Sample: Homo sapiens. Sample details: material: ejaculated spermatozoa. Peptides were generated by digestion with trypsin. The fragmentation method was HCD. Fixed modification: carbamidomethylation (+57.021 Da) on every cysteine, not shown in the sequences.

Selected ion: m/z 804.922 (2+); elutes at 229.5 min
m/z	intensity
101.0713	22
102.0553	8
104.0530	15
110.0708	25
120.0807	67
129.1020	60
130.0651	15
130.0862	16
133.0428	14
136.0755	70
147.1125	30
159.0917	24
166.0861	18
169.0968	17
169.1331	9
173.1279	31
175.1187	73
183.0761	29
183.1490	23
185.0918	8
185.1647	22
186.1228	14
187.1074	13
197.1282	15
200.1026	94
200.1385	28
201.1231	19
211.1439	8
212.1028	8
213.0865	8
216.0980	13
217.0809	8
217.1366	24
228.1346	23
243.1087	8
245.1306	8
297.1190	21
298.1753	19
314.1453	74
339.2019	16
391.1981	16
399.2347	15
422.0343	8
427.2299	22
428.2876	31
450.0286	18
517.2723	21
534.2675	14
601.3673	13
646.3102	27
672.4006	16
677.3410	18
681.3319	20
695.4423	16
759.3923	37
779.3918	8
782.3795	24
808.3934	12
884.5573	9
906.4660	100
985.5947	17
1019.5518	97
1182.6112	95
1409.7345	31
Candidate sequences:
1. AQNLYIFLENIDR [very strong]
Modified residues: none
Chemical formula: C73H113N19O22
Calculated monoisotopic mass: 1607.8308 Da
Intensity explained: 58%
Bonds covered: 9 of 12
Measured neutral mass: 1607.829 Da
Ion assignments: Q immonium at 101.0713, E immonium at 102.0553, F immonium at 120.0807, Y immonium at 136.0755, y1 at 175.1187, b2-NH3 at 183.0761, b2 at 200.1026, internal NL-CO at 200.1385, internal NL at 228.1346, internal QN at 243.1087, b3-NH3 at 297.1190, b3 at 314.1453, internal NLY at 391.1981, a4 at 399.2347, b4 at 427.2299, y4 at 517.2723, y5 at 646.3102, y6 at 759.3923, y7 at 906.4660, y8 at 1019.5518, y9 at 1182.6112, y11 at 1409.7345